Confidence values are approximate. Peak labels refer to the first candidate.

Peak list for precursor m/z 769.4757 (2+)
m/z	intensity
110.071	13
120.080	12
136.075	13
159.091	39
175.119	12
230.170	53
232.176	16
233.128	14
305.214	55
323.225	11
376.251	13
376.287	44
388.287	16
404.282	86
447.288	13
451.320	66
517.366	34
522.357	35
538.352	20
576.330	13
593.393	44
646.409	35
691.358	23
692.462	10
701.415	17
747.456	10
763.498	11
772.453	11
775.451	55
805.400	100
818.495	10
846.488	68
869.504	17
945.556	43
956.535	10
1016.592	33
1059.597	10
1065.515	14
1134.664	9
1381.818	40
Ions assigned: 451.320 (y1 +K(+304.21)) | 522.357 (y2 +A) | 593.393 (y3 +A) | 692.462 (y4 +V) | 763.498 (y5 +A) | 1134.664 (y8 +LEE) | 404.282 (b1 +(+304.21)-V) | 517.366 (b2 +L) | 646.409 (b3 +E) | 775.451 (b4 +E) | 846.488 (b5 +A) | 945.556 (b6 +V) | 1016.592 (b7 +A) | 376.287 (a1) | 747.456 (a4) | 818.495 (a5) | 305.214 (cleaved tag)
Candidates, best first: {"(+304.21)-VLEEAVAAK(+304.21)": "99%"}
Chemical formula: C57[13C]14H122N12[15N]4O20
Calculated monoisotopic mass: 1536.9372 Da
Error: -0.3 ppm
Matched intensity: 57%
Bonds covered: 8 of 8
Species: Mus musculus
Looks chimeric with: (+304.21)-AAEDNPYWVSPAYSK(+304.21) (3+, m/z 769.40): 447.288 (b2) | 538.352 (y2) | 576.330 (b3) | 691.358 (b4) | 701.415 (y3) | 772.453 (y4) | 805.400 (b5) | 869.504 (y5) | 956.535 (y6) | 1065.515 (b7)

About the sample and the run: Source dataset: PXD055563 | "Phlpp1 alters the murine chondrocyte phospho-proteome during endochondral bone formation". This sample is of Mus musculus origin. The sample: material: chondrocytes; extract: total protein (unenriched); fraction: 04. Cleavage enzyme: trypsin. Source instrument: Orbitrap Fusion Lumos.